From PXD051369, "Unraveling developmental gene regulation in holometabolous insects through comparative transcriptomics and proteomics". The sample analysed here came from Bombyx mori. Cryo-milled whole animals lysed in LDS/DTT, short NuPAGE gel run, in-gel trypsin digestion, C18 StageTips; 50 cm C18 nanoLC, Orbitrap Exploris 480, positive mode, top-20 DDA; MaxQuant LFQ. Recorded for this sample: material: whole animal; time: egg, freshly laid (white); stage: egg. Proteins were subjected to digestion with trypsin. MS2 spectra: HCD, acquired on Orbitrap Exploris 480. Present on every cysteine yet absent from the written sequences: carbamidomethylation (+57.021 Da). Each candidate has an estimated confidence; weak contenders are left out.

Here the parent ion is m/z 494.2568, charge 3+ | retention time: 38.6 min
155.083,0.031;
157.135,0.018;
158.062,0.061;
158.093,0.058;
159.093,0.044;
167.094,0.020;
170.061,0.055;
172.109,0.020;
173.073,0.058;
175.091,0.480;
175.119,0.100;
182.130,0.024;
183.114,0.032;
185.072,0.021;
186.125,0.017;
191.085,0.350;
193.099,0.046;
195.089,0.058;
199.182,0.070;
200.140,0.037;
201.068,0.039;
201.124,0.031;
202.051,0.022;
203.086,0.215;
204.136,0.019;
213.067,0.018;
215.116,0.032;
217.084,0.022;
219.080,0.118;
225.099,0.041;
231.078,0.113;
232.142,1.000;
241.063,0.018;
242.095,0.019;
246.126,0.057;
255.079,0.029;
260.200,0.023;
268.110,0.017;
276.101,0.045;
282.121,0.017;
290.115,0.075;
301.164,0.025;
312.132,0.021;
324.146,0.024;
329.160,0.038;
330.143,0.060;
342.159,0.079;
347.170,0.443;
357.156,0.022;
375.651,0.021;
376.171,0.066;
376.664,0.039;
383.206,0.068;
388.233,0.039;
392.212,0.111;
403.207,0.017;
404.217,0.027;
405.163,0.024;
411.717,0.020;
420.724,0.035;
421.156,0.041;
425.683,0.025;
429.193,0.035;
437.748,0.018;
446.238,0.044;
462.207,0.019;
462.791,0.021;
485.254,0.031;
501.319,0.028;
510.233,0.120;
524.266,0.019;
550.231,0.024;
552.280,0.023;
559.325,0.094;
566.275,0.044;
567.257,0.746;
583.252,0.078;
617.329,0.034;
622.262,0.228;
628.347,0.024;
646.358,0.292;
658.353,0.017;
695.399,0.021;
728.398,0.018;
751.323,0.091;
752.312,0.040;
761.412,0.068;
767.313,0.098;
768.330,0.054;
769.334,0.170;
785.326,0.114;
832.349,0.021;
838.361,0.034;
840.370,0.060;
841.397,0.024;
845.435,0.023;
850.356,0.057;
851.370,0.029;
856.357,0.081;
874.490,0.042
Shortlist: {"QVVSENEGHLAAAR": 0.90}
Elemental formula: C61H101N21O22; Calculated monoisotopic mass: 1479.7430 Da; Precursor error: +3.8 ppm; From protein: UBX domain-containing protein (101739090, A0A8R1WNE8); Taxon: Bombyx mori; Order not shown by the fragments: Q1-E7, G8-H9
Assignments: 175.119 is y1, 388.233 is y4, 501.319 is y5, 695.399 is y7, 158.093 is y1-17, 404.217 is y8-17(2+), 769.334 is b7-17, 200.140 is a2